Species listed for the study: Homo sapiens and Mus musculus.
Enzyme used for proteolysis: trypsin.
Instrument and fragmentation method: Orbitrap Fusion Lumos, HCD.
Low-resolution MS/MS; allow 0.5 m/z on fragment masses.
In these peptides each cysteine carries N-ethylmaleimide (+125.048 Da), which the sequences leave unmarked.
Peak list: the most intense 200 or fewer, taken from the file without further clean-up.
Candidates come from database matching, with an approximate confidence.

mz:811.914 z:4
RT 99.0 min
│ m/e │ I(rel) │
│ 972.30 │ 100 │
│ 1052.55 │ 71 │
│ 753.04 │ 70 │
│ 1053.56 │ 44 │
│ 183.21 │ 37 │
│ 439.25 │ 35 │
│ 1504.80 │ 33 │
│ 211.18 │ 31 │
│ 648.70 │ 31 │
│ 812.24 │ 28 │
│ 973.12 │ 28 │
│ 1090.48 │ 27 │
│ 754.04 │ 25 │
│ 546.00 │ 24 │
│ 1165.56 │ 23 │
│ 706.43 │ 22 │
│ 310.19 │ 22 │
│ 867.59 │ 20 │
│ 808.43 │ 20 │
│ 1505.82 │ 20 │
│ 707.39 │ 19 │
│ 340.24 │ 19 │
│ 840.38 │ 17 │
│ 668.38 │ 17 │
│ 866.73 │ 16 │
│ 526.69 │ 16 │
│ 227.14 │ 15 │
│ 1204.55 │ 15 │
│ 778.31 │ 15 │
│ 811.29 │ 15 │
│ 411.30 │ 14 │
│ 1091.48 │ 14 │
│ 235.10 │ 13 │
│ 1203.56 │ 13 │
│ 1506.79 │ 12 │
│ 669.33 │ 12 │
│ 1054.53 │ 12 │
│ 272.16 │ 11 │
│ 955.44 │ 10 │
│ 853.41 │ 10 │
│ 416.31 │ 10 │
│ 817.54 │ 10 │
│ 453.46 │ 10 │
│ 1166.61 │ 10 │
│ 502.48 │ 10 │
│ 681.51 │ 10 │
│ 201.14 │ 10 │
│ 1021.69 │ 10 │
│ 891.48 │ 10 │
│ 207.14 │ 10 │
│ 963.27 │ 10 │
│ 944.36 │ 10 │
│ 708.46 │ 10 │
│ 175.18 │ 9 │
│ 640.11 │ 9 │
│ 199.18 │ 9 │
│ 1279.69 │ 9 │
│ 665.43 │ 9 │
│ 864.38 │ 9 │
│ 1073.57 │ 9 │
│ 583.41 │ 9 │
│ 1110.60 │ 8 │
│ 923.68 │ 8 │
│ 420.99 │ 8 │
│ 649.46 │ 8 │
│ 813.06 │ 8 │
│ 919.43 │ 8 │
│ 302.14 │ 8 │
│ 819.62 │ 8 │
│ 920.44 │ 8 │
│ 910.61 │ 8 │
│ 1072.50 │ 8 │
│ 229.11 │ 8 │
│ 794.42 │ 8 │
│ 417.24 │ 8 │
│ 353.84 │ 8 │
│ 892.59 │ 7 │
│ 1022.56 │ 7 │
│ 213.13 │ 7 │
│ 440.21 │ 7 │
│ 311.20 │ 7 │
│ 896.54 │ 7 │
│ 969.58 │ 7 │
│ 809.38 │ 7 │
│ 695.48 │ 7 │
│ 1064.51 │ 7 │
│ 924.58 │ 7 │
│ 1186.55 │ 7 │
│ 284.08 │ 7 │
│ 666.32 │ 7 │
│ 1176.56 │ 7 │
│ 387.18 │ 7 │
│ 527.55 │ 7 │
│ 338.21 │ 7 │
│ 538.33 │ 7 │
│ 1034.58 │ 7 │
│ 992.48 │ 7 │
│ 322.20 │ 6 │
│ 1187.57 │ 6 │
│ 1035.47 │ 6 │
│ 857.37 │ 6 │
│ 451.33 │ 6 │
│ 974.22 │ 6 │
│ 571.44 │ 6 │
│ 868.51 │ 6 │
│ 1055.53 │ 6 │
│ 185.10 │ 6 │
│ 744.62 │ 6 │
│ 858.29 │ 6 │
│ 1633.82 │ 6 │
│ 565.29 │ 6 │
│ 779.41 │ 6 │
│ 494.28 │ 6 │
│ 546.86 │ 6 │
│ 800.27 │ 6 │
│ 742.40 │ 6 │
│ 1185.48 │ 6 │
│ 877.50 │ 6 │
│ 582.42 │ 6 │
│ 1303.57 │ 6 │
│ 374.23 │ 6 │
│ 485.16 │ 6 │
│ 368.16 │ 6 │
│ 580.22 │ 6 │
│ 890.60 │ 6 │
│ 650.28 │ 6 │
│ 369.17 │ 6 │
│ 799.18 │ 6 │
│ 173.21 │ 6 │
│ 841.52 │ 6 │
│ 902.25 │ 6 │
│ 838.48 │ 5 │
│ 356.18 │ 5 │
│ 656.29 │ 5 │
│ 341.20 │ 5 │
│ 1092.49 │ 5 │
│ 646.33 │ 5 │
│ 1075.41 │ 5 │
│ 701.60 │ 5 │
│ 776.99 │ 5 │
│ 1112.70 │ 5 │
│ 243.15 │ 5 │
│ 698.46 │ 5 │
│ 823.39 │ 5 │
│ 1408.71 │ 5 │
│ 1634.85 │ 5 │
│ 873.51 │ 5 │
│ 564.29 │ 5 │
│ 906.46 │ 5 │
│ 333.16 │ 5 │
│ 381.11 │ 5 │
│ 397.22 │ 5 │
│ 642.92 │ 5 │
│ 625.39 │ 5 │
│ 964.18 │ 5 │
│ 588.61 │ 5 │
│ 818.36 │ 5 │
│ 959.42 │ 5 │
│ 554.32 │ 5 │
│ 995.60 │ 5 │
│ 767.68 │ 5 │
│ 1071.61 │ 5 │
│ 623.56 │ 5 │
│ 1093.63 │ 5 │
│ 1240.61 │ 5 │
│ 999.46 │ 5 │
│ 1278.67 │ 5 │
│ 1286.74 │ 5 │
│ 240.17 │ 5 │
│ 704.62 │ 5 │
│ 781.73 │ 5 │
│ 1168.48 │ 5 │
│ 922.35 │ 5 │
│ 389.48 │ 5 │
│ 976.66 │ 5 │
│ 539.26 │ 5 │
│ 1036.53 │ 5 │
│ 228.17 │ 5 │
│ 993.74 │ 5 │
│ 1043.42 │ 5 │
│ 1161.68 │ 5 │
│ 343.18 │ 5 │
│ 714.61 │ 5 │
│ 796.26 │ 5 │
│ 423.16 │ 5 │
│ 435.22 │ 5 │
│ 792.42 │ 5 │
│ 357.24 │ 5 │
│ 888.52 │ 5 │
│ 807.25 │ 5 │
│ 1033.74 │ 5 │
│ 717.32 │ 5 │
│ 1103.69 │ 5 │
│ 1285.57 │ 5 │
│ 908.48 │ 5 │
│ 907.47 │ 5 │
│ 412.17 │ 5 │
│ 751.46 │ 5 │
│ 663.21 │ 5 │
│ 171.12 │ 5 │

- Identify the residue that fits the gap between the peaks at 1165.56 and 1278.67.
  The spacing comes out at 113.11. That corresponds to leucine or isoleucine (L/I), residue mass 113.08.

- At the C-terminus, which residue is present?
  R, arginine.

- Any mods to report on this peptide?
  None to report.

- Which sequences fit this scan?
  YASICQQNGIVPIVEPEILPDGDHDLKR - very high

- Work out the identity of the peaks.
  175.18 [y1] | 416.31 [y3] | 668.38 [y5] | 840.38 [y7] | 955.44 [y8] | 1052.55 [y9] | 1165.56 [y10] | 583.41 [y10(2+)] | 1278.67 [y11] | 640.11 [y11(2+)] | 1504.80 [y13] | 753.04 [y13(2+)] | 1633.82 [y14] | 817.54 [y14(2+)] | 923.68 [y16(2+)] | 972.30 [y17(2+)] | 648.70 [y17(3+)] | 1021.69 [y18(2+)] | 681.51 [y18(3+)] | 235.10 [b2] | 322.20 [b3] | 435.22 [b4] | 663.21 [b5] | 919.43 [b7] | 1090.48 [b9] | 1203.56 [b10] | 808.43 [y14-H2O(2+)] | 1072.50 [b9-H2O] | 1186.55 [b10-NH3] | 1285.57 [b11-NH3] | 207.14 [a2] | 841.52 [y7 13C] | 1053.56 [y9 13C] | 1091.48 [b9 13C] | 1166.61 [y10 13C] | 1187.57 [b10-NH3 13C] | 1634.85 [y14 13C]

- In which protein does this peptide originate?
  Fructose-bisphosphate aldolase C (ALDOC, P09972, Homo sapiens), residues 174 to 201 (other genes whose proteins hold it: 3).

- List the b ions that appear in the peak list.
  b2, b3, b4, b5, b7, b9 and b10.